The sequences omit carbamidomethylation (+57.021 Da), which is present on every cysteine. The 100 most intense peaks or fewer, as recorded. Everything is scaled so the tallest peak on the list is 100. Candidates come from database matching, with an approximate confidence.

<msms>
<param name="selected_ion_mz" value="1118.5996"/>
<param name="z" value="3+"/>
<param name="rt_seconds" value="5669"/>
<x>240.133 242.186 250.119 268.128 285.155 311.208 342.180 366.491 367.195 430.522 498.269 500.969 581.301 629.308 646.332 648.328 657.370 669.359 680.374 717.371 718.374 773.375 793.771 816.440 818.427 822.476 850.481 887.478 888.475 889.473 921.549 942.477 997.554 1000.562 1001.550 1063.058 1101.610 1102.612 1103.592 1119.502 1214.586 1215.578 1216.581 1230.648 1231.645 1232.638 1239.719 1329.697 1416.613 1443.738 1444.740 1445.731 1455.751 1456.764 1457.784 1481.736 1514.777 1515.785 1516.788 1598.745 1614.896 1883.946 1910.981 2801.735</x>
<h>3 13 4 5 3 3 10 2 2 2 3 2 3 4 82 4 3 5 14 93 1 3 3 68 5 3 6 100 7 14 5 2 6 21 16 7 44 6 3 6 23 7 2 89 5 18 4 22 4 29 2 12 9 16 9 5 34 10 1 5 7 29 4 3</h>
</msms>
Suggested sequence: LKPPFPAAVGLFGCPSTVANVETIAVAPTICR
How sure: 0.90
Chemical formula: C152H245N39O42S2; Precursor error: +2.8 ppm; Intensity explained: 71%; Source protein: NADH dehydrogenase [ubiquinone] flavoprotein 1, mitochondrial (SMACR_07117, A0A8S8ZWM4); Protein positions: 237-268; Taxon: Sordaria macrospora; Neutral mass: 3352.777 Da; Residues whose order the peaks leave open: L1-K2, P3-A8, G10-C14, P15-V18, P28-R32
Ion assignments: y8+ at 887.48, y6+ at 717.37, y11+ at 1230.65, y5+ at 646.33, y7+ at 816.44, y10+ at 1101.61, y14+ at 1514.78, y13+ at 1443.74, y12+ at 1329.70, y9+ at 1000.56, b2+ at 242.19, int. PPF at 342.18, y14+ isotope at 1515.79, b14+ at 1455.75, y8+ isotope at 888.48, y10+ isotope at 1102.61, y11+ isotope at 1231.65, b9+ at 921.55, y5-NH3+ at 629.31, b19+ at 1910.98, b8+ at 822.48, int. PAA at 240.13, int. VAN at 285.16, y13+ isotope at 1444.74, y14+ 2nd isotope at 1516.79, y6+ isotope at 718.37

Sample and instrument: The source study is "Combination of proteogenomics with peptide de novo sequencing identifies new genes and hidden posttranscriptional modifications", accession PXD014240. The specimen is from Sordaria macrospora. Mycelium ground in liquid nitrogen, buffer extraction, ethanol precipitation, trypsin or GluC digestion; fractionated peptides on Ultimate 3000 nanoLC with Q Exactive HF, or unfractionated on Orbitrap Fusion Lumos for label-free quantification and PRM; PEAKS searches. Conditions of this sample: strain: R19027 (wild type); genotype: wild type; genome: PRJNA391581; material: mycelium; time: 7 days; medium: BMM liquid medium; method: trypsin digestion, pH 8. The peptides result from digestion with trypsin.